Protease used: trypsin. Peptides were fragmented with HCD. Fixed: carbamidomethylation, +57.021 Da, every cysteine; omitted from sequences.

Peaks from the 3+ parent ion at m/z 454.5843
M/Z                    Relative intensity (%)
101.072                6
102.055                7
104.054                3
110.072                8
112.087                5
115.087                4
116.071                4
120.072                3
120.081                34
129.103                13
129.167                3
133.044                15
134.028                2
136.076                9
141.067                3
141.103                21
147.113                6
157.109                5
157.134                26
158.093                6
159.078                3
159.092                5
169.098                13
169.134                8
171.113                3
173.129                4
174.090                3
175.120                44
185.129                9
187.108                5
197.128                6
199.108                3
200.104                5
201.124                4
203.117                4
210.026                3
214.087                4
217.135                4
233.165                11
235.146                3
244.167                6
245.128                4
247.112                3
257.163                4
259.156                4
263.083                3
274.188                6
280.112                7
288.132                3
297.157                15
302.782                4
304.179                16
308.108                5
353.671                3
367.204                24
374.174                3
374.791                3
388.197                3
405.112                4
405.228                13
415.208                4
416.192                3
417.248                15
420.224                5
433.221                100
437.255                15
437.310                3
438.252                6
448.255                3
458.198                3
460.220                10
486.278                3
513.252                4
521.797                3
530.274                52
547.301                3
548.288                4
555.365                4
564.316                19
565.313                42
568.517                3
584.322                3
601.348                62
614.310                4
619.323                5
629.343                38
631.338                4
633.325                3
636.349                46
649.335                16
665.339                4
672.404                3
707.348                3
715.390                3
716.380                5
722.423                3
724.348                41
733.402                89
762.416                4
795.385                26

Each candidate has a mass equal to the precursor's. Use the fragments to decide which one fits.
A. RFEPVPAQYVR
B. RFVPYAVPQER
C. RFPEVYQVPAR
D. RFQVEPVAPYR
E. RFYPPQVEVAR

A: RFEPVPAQYVR.

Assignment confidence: confident
Identified fragments: 175.120 y1 +R, 274.188 y2 +V, 437.255 y3 +Y, 565.313 y4 +Q, 636.349 y5 +A, 733.402 y6 +P, 367.204 y6(2+), 304.179 b2 +RF, 433.221 b3 +E, 530.274 b4 +P, 629.343 b5 +V, 157.109 y1-H2O, 158.093 y1-NH3, 257.163 y2-NH3, 420.224 y3-NH3, 547.301 y4-H2O, 548.288 y4-NH3, 619.323 y5-NH3, 716.380 y6-NH3, 415.208 b3-H2O, 416.192 b3-NH3, 513.252 b4-NH3, 405.228 a3, 601.348 a5, 141.103 int. PA-CO, 169.098 int. PA, 169.134 int. PV-CO, 197.128 int. PV, 200.104 int. AQ, 297.157 int. PAQ, 374.174 int. FEP, 460.220 int. PAQY, 101.072 imm(Q), 102.055 imm(E), 112.087 imm(R-NH3), 120.081 imm(F), 136.076 imm(Y)